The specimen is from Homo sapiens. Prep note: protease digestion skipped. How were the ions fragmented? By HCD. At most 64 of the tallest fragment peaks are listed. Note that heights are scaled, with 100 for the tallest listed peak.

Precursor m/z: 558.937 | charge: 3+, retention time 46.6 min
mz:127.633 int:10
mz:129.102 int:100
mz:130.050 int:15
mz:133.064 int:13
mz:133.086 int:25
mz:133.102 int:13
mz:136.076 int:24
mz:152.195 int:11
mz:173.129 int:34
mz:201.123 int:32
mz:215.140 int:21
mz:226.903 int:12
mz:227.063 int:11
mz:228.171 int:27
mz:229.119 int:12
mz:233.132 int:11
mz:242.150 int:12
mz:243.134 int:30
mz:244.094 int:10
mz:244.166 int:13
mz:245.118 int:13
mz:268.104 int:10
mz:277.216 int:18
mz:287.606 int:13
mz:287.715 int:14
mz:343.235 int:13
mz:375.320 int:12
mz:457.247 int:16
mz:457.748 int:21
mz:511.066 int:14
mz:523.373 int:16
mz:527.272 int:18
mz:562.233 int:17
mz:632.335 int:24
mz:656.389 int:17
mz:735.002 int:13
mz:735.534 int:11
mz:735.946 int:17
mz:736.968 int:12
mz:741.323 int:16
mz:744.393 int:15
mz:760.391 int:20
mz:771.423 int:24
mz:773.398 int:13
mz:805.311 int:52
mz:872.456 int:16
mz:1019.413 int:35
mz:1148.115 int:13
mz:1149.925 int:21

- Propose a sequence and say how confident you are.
  #1 (ac)-SREM(ox)QDVDLAEVKP, probability 0.99

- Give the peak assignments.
  * 244.166 = y2
* 343.235 = y3
* 656.389 = y6
* 771.423 = y7
* 773.398 = y13(2+)
* 130.050 = b1
* 562.233 = b4
* 805.311 = b6
* 1019.413 = b8